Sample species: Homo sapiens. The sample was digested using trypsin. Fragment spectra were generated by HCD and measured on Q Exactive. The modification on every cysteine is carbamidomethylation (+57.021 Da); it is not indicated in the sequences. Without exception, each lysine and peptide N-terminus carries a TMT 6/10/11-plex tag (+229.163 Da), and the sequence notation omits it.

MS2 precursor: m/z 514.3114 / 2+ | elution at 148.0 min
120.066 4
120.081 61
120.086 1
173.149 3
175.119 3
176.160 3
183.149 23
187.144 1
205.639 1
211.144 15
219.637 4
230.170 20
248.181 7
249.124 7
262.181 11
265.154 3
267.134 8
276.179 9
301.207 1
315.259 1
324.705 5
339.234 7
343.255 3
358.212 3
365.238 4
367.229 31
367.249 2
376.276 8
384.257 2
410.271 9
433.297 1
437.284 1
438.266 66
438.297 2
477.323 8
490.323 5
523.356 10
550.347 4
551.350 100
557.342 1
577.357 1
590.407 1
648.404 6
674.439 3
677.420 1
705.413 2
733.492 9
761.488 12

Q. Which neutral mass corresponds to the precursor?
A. With 1.00728 as the proton mass, (m/z − 1.00728) × 2 = 1026.608 Da.

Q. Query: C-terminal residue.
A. Threonine, written T.

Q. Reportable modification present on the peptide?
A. No, nothing to report.

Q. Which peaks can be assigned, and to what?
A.
y1 120.066
F immonium 120.081
internal LP-CO 183.149
internal LP 211.144
cleaved tag 230.170
y2-H2O 249.124
y2 267.134
b4^2 324.705
a1 339.234
internal PLF 358.212
b1 367.229
a2 410.271
b2 438.266
a3 523.356
b3 551.350
b4 648.404
a5 733.492
b5 761.488

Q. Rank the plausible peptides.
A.
1. HALPLFT (98%)

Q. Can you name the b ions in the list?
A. b1, b2, b3, b4 and b5.

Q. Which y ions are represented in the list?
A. y1 and y2.